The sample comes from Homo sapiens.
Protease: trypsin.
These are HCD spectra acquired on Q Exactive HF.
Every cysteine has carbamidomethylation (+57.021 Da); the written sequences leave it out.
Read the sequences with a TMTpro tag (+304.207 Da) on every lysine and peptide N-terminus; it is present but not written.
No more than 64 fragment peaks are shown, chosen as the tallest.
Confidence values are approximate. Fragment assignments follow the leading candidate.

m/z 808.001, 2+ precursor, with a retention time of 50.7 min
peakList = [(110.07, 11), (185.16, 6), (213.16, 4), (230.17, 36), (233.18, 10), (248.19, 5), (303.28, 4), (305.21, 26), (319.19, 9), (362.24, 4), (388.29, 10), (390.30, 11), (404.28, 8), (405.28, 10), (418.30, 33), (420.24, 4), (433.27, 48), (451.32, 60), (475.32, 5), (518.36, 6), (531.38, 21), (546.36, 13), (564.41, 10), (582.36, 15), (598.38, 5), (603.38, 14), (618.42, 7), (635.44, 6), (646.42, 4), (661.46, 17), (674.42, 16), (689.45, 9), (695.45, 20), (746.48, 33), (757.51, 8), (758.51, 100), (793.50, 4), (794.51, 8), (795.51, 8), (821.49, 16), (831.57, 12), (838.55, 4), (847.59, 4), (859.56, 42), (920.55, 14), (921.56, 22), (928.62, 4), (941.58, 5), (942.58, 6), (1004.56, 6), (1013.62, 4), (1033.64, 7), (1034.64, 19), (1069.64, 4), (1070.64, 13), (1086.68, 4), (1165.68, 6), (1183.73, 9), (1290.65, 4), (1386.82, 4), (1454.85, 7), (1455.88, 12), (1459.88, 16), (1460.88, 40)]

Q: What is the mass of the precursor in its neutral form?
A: By the relation M = (m/z − 1.00728) × 2, M is 1613.987 Da.

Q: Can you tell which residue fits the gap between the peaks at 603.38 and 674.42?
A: It works out to 71.04, which fits alanine (A) (residue mass 71.04).

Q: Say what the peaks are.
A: y1 +K at 451.32, y2 +M at 582.36, y3 +L at 695.45, y4 +V at 794.51, y5 +F at 941.58, y7 +GA at 1069.64, b1 +Q at 433.27, b2 +I at 546.36, b3 +G at 603.38, b4 +A at 674.42, b5 +F at 821.49, b6 +V at 920.55, b7 +L at 1033.64, a1 at 405.28, a2 at 518.36, a4 at 646.42, a5 at 793.50, whole tag at 305.21, y4 isotope at 795.51, y5 isotope at 942.58

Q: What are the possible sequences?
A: QIGAFVLMK (secure)

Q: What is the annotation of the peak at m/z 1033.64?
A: Peak at m/z 1033.64, assigned b7: the first 7 residues (QIGAFVL), charge 1+.

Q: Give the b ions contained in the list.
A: b1, b2, b3, b4, b5, b6 and b7.

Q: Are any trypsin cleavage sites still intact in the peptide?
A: None present.

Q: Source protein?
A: Stress-70 protein, mitochondrial (HSPA9, P38646), residues 165 to 173.